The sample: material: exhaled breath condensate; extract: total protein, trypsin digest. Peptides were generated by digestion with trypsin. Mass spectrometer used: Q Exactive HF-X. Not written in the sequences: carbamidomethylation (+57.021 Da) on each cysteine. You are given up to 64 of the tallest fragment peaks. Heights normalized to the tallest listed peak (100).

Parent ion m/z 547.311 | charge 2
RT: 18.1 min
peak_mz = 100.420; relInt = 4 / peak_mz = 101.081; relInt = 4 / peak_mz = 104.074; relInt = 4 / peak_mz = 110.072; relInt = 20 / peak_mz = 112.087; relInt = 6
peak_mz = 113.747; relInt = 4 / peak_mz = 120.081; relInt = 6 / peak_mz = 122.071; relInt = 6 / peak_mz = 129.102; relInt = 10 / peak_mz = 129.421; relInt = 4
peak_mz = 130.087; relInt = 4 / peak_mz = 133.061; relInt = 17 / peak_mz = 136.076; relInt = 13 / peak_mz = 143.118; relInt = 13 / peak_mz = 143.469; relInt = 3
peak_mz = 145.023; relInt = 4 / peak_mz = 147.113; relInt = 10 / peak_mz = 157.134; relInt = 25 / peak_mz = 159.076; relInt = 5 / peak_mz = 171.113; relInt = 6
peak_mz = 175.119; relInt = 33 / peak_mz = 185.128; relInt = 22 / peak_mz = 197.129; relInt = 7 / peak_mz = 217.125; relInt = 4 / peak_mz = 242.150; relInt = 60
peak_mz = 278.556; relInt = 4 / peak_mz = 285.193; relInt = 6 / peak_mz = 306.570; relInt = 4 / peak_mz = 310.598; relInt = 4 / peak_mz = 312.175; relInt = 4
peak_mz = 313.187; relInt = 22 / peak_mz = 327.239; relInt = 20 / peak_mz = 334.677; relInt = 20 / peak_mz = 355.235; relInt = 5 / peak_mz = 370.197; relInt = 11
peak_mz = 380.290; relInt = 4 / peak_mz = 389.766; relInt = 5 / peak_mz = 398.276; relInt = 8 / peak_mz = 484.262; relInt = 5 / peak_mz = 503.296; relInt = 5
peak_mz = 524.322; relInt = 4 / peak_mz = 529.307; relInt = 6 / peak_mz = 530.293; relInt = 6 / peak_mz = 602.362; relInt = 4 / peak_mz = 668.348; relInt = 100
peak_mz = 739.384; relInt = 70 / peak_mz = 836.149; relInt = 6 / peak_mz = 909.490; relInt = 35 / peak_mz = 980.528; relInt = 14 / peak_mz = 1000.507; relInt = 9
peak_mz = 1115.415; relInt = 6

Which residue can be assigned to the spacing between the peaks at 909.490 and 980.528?
Delta = 71.038; match: alanine (A) (residue mass 71.037).

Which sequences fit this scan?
{"IAGIAPSATHR": 0.99}

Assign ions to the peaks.
668.348 → y6
739.384 → y7
242.150 → b3
909.490 → y9
175.119 → y1
157.134 → a2
313.187 → int. AGIA
185.128 → b2
327.239 → a4
110.072 → imm H
334.677 → y6²⁺
980.528 → y10
143.118 → int. GI-CO
370.197 → y7²⁺
171.113 → int. GI
112.087 → imm R-NH3
355.235 → b4
159.076 → int. SA
484.262 → y4
312.175 → y2

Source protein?
Possible molybdopterin biosynthesis protein MoeW (moeW, P95234, Mycobacterium tuberculosis), residues 204 to 214.

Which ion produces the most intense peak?
m/z 668.348 is identified as y6, representing the last 6 residues (PSATHR), charge 1+.